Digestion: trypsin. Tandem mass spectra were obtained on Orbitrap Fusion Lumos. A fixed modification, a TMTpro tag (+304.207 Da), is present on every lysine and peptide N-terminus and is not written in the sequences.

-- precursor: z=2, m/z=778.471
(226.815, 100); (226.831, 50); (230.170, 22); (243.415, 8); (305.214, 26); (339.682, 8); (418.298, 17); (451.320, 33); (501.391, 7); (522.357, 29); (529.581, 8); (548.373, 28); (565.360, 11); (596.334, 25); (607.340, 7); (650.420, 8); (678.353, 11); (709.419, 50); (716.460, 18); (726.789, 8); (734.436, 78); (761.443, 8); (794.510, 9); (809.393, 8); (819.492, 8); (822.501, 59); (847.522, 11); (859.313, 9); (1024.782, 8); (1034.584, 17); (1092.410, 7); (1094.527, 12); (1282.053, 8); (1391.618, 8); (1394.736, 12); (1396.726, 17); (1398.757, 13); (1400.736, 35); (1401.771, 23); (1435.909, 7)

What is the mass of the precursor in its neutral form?
1554.927 Da, where the mass equals 2 times (m/z − 1.00728).

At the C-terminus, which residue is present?
Lysine (K).

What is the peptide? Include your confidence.
SGFLIPN[Deamidated]AK, high

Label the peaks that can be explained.
| m/z | ion |
|---|---|
| 734.436 | y4+ |
| 822.501 | b5+ |
| 709.419 | b4+ |
| 451.320 | y1+ |
| 522.357 | y2+ |
| 305.214 | whole tag |
| 596.334 | b3+ |
| 1034.584 | b7+ |
| 847.522 | y5+ |
| 794.510 | a5+ |

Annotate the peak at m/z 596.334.
Assignment for m/z 596.334: b3+, i.e. the first 3 residues (SGF), charge 1+.

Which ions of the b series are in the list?
b3, b4, b5 and b7.

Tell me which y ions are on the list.
y1, y2, y4 and y5.